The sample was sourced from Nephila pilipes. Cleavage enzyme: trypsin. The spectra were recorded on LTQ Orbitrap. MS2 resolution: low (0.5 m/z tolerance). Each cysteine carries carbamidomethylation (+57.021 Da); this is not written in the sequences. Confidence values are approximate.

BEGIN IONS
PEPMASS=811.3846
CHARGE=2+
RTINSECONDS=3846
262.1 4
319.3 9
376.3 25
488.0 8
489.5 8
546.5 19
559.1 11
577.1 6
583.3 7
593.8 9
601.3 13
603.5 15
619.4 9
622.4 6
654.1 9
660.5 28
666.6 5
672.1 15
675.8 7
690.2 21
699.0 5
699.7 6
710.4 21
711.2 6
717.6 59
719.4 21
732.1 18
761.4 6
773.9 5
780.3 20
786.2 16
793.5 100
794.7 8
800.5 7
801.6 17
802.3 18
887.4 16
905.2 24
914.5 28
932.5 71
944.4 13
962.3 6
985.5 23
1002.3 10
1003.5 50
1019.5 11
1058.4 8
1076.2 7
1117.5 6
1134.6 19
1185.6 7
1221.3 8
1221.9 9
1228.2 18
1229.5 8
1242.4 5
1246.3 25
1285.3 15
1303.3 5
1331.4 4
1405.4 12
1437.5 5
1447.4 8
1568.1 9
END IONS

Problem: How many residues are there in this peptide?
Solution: Its length is 18 residues.

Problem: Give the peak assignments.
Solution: 262.1 y2, 319.3 y3, 376.3 y4, 489.5 y5, 546.5 y6, 559.1 y13-H2O^2, 601.3 b6-H2O, 603.5 y7, 619.4 b6, 660.5 y8, 675.8 y15^2, 690.2 b7, 717.6 y9, 719.4 y16^2, 786.2 b8-H2O, 800.5 y10-H2O, 801.6 y10-NH3, 802.3 prec-H2O^2, 887.4 b9-H2O, 914.5 y11-H2O, 932.5 y11, 944.4 b10-H2O, 962.3 b10, 985.5 y12-H2O, 1003.5 y12, 1019.5 b11, 1058.4 b12-H2O, 1117.5 y13-NH3, 1134.6 y13, 1229.5 b14-NH3, 1437.5 y16

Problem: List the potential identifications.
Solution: AISESMANTGGGGLGGSR (confidence 99%)

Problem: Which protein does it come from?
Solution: Uncharacterized protein (NPIL_72661, A0A8X6MMH5), residues 812 to 829.

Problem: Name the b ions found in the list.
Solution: b6, b7, b10 and b11.